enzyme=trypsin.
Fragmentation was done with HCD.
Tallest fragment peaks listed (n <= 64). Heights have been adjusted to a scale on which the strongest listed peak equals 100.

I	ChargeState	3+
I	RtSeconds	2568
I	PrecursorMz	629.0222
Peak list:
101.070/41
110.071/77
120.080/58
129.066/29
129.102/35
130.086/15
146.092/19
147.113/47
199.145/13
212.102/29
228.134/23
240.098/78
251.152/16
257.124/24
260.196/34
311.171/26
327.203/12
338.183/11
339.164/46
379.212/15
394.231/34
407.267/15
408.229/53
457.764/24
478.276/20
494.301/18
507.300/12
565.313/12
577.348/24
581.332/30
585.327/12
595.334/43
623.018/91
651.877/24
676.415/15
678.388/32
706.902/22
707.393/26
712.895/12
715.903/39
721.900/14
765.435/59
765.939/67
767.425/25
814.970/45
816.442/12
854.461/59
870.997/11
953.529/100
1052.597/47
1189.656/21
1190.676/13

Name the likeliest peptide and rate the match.
QQVVQLHVVSSVSSFLK, very high

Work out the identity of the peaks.
953.529 y9 | 623.018 p-H2O^3 | 240.098 b2-NH3 | 110.071 Imm-H | 765.939 y14^2 M+1 | 765.435 y14^2 | 854.461 y8 | 120.080 Imm-F | 408.229 b7-H2O^2 | 147.113 y1 | 1052.597 y10 | 339.164 b3-NH3 | 814.970 y15^2 | 595.334 y11^2 | 101.070 a1 | 715.903 y13^2 | 129.102 y1-H2O | 260.196 y2 | 678.388 b6-H2O | 581.332 y5 | 707.393 y13-NH3^2 | 767.425 y7 | 257.124 b2 | 457.764 b8-H2O^2 | 651.877 y12^2 | 228.134 internal QV | 706.902 y13-H2O^2 | 1189.656 y11 | 478.276 internal VQLH | 494.301 y4 | 251.152 internal LH | 130.086 y1-NH3 | 379.212 internal QLH | 407.267 y3 | 199.145 internal VV | 565.313 b5-H2O | 507.300 b9-H2O^2 | 816.442 b7-NH3 | 327.203 internal QVV | 338.183 b3-H2O

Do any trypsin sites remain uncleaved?
No missed sites.

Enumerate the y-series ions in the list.
y1, y2, y3, y4, y5, y7, y8, y9, y10, y11, y12, y13, y14 and y15.

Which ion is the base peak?
The peak at m/z 953.529 comes from y9, that is, the last 9 residues (VSSVSSFLK), charge 1+.

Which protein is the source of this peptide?
HEAT repeat-containing protein 5A (HEATR5A, Q86XA9), residues 817 to 833.